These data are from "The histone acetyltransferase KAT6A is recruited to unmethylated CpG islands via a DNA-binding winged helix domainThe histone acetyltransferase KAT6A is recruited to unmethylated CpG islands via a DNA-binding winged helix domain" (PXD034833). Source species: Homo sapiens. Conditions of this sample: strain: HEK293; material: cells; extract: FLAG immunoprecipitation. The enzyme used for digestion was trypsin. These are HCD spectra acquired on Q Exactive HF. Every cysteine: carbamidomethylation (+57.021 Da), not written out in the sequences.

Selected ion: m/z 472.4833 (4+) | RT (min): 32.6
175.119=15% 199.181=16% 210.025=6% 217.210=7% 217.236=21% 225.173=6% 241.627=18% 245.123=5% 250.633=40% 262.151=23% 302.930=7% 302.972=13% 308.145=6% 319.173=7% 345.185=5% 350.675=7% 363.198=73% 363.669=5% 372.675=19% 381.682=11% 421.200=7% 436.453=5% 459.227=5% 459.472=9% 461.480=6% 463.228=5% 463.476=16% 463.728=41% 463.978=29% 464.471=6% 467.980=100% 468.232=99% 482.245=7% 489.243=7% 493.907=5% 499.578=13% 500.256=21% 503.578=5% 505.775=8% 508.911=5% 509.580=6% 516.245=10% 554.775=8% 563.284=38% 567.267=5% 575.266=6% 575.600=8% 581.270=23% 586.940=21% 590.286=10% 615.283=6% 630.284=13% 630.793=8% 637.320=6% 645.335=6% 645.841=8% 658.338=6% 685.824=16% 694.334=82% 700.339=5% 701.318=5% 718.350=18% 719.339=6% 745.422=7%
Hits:
  KPDRERVEDFDHTSR	almost certain
Modifications: none
Formula: C78H123N27O28
Monoisotopic mass: 1885.9031 Da
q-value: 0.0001
Precursor neutral mass: 1885.904 Da
Identified fragments:
- 175.119: y1
- 241.627: y4-H2O++
- 245.123: y2-NH3
- 250.633: y4++
- 262.151: y2
- 308.145: y5++
- 345.185: y3-H2O
- 363.198: y3
- 372.675: y6-H2O++
- 381.682: y6++
- 421.200: y10+++
- 463.228: b11+++
- 467.980: parent-H2O++++
- 468.232: parent-NH3++++
- 482.245: y4-H2O
- 500.256: y4
- 505.775: b8++
- 508.911: b12+++
- 516.245: y12+++
- 554.775: b9-NH3++
- 563.284: b9++
- 586.940: y14+++
- 615.283: y5
- 685.824: b11-NH3++
- 694.334: b11++